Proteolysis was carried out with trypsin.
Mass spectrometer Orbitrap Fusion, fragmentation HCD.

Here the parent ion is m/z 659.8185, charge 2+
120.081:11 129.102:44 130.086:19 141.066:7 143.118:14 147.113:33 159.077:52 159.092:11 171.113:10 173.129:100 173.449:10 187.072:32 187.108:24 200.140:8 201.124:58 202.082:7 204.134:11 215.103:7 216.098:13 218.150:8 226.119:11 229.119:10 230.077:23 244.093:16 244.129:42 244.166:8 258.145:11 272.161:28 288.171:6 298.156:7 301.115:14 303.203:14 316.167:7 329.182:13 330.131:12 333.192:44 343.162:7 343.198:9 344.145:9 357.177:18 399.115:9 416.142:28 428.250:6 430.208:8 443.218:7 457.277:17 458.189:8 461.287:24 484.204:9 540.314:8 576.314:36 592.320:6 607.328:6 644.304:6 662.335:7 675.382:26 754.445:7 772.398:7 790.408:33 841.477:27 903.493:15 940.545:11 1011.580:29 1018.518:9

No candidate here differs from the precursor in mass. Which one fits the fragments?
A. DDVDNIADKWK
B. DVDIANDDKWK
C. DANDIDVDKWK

C; DANDIDVDKWK.

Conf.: 0.99
Interpreted peaks: 129.102 is y1-H2O; 130.086 is y1-NH3; 147.113 is y1; 159.077 is a2; 159.092 is Imm-W; 187.072 is b2; 301.115 is b3; 316.167 is y2-NH3; 330.131 is int DVD; 333.192 is y2; 343.162 is int NDI; 343.198 is int VDK; 344.145 is int DID; 399.115 is b4-NH3; 416.142 is b4; 430.208 is int DKW; 458.189 is int NDID; 461.287 is y3; 576.314 is y4; 675.382 is y5; 772.398 is y6-H2O; 790.408 is y6; 903.493 is y7; 1018.518 is y8